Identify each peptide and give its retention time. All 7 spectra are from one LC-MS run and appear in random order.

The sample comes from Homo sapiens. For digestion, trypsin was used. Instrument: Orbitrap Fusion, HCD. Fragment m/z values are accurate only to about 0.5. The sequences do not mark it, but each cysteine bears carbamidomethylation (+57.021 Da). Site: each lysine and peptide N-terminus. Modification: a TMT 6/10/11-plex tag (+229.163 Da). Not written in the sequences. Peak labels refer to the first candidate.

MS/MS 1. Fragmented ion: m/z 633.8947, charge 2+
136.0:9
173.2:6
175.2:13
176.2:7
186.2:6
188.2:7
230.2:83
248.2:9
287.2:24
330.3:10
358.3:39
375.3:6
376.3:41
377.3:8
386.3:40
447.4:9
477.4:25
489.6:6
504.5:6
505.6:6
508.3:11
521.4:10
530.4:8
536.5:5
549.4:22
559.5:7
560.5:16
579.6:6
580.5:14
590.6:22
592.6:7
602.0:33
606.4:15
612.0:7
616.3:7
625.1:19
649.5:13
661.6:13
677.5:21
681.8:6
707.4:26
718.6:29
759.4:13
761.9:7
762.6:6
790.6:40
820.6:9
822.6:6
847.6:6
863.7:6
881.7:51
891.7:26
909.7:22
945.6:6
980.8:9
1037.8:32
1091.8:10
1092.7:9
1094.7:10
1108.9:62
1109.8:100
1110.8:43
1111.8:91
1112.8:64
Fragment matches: y1 = 376.3; y2 = 477.4; y3 = 590.6; y4 = 661.6; y5 = 718.6; y6 = 881.7; y7 = 980.8; b1 = 287.2; b2 = 386.3; b3 = 549.4; b4 = 606.4; b5 = 677.5; b6 = 790.6; b7 = 891.7; a2 = 358.3; a3 = 521.4; a5 = 649.5; prec-H2O++ = 625.1; imm Y = 136.0; y1 M+1 = 377.3
Assignment: GVYGALTK, 0.99
tR = 43.9 min

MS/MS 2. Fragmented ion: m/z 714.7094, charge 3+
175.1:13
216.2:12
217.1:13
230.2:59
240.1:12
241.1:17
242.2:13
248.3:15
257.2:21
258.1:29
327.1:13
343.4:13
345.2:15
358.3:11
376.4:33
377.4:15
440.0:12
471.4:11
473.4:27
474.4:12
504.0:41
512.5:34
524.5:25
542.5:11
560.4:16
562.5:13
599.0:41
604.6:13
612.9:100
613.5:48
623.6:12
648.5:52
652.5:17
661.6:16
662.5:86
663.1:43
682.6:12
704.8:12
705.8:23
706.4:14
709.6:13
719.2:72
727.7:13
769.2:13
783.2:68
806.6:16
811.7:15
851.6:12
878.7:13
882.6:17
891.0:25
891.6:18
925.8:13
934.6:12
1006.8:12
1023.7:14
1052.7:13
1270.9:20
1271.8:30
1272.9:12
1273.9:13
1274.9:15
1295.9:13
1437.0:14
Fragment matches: y6 = 706.4; b3 = 652.5; b5++ = 440.0; b6 = 1006.8; b6++ = 504.0; b7++ = 612.9; b8++ = 662.5; b9++ = 719.2; b10++ = 783.2; b12++ = 891.0; b13++ = 934.6; b13+++ = 623.6; y2-H2O = 257.2; y2-NH3 = 258.1; y3-NH3 = 345.2; a1 = 358.3; b5 or y14++ = 878.7
Assignment: RHEILQW(+31.99)VLQTDSQQ, 0.90
tR = 74.4 min

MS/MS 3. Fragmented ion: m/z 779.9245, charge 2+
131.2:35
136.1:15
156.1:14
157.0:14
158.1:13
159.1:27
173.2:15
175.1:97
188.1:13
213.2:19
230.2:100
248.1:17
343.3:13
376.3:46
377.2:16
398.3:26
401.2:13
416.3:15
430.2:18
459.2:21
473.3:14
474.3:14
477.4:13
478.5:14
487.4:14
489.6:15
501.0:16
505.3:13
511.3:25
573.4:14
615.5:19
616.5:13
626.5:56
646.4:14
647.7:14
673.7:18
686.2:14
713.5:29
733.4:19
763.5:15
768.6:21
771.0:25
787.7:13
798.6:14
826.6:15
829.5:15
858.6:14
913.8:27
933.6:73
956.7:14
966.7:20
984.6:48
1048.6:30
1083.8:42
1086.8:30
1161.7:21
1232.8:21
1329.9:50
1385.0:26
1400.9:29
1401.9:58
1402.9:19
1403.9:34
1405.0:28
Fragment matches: y1 = 175.1; y5 = 646.4; y6 = 733.4; y8 = 933.6; y9 = 1048.6; y10 = 1161.7; y11 = 1232.8; b2 = 398.3; b3 = 511.3; b4 = 626.5; b5 = 713.5; b6 = 826.6; b7 = 913.8; b8 = 984.6; b9 = 1083.8; b11 = 1385.0; y3-NH3 = 459.2; y7-NH3 = 829.5; b8-H2O = 966.7; prec-H2O++ = 771.0; imm W = 159.1
Assignment: PALDSLSAVWDR, 0.99
tR = 99.7 min

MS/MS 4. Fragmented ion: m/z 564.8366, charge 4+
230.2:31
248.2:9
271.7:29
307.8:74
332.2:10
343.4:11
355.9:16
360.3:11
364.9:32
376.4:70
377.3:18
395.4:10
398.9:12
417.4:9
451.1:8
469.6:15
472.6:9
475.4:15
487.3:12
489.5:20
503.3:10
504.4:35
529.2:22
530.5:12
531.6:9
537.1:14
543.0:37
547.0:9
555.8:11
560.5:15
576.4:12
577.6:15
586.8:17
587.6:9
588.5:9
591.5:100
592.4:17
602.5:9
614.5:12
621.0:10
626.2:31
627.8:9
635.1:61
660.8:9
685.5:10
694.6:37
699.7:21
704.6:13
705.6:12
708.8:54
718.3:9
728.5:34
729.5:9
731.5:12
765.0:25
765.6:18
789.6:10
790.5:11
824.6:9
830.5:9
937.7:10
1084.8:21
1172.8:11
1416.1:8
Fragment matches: y1 = 376.4; y2 = 504.4; y3 = 591.5; y4 = 728.5; y4++ = 364.9; y8 = 1172.8; y9++ = 660.8; b1 = 343.4; b3 = 614.5; b3++ = 307.8; b6 = 937.7; b6++ = 469.6; b7 = 1084.8; b7++ = 543.0; b9++ = 635.1; b10++ = 708.8; b9-H2O++ = 626.2; b10-H2O++ = 699.7; y8++ or y13+++ = 586.8; b5 or y5-NH3 = 824.6; prec-H2O++++ = 560.5; y1 M+1 = 377.3; y3 M+1 = 592.4; y4 M+1 = 729.5
Assignment: IRDPILFPSFIHSQK, 0.99
tR = 81.2 min

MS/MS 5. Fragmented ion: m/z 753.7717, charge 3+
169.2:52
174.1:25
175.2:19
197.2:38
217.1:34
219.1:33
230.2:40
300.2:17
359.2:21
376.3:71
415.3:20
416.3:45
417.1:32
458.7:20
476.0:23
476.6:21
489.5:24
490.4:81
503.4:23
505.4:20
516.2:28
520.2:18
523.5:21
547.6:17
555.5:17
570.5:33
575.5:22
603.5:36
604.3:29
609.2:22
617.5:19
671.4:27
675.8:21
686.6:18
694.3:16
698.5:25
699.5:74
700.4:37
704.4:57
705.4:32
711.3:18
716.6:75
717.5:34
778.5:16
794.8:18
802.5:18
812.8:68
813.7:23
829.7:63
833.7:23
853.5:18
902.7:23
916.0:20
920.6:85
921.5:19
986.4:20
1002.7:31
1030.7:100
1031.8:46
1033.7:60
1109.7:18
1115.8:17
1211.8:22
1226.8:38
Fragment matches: y1 = 376.3; y2 = 490.4; y3 = 603.5; y4 = 704.4; y5 = 833.7; y6 = 920.6; y7 = 1033.7; b3 = 570.5; b4 = 699.5; b5 = 812.8; b6 = 1030.7; b8 = 1226.8; b11++ = 778.5; y4-H2O = 686.6; y6-H2O = 902.7; y8-NH3 = 1115.8; y9-H2O = 1211.8; b7-H2O = 1109.7; b7-H2O++ = 555.5; b4 M+1 = 700.4; y4 M+1 = 705.4; b5 M+1 = 813.7; y6 M+1 = 921.5; b6 M+1 = 1031.8
Assignment: VIQEIW(+31.99)PVLSETLNK, 0.90
tR = 142.2 min

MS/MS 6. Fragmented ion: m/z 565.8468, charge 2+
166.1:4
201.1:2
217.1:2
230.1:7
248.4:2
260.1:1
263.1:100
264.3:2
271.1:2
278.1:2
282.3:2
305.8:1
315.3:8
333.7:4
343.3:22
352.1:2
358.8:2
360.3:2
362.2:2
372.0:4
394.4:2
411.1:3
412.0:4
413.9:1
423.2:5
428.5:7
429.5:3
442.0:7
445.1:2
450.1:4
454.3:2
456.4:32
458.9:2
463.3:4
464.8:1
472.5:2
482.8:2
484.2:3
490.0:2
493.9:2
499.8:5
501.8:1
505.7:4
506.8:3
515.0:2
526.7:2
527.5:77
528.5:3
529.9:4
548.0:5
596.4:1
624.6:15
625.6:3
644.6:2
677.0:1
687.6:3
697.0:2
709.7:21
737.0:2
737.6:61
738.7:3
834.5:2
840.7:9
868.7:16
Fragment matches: y1 = 166.1; y2 = 263.1; b1 = 343.3; b2 = 456.4; b3 = 527.5; b4 = 624.6; b5 = 737.6; b6 = 868.7; a1 = 315.3; a2 = 428.5; a5 = 709.7; a6 = 840.7; b3 M+1 = 528.5; b4 M+1 = 625.6; b5 M+1 = 738.7
Assignment: LLAPLMPF, 0.99
tR = 160.6 min

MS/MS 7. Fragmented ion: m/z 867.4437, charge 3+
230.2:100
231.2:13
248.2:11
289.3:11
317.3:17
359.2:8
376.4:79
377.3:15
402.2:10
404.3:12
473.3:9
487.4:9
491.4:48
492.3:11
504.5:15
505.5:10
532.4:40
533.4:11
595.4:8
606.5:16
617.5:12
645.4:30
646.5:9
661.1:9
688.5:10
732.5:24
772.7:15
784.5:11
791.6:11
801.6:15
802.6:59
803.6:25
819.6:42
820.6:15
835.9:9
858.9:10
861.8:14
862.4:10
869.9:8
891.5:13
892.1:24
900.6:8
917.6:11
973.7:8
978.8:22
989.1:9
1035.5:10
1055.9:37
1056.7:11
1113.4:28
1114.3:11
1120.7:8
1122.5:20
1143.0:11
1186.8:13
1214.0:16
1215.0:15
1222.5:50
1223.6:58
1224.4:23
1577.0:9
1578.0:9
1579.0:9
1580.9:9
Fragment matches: y1 = 376.4; y2 = 491.4; y3 = 606.5; y5 = 802.6; y9++ = 661.1; y15++ = 978.8; y16++ = 1035.5; y18++ = 1143.0; b1 = 317.3; b2 = 404.3; b3 = 532.4; b4 = 645.4; b5 = 732.5; b6 = 819.6; b8 = 973.7; b9 = 1120.7; b17++ = 1055.9; b18++ = 1113.4; y2-H2O = 473.3; y4-NH3 = 688.5; b6-H2O = 801.6; b16-H2O++ = 989.1; a1 = 289.3; a3 = 504.5; a4 = 617.5; prec-H2O+++ = 861.8; y1 M+1 = 377.3; y2 M+1 = 492.3; b3 M+1 = 533.4; b4 M+1 = 646.5; y5 M+1 = 803.6; b6 M+1 = 820.6
Assignment: SSQLSSPGFCNTFRPVDDK, 0.99
tR = 61.5 min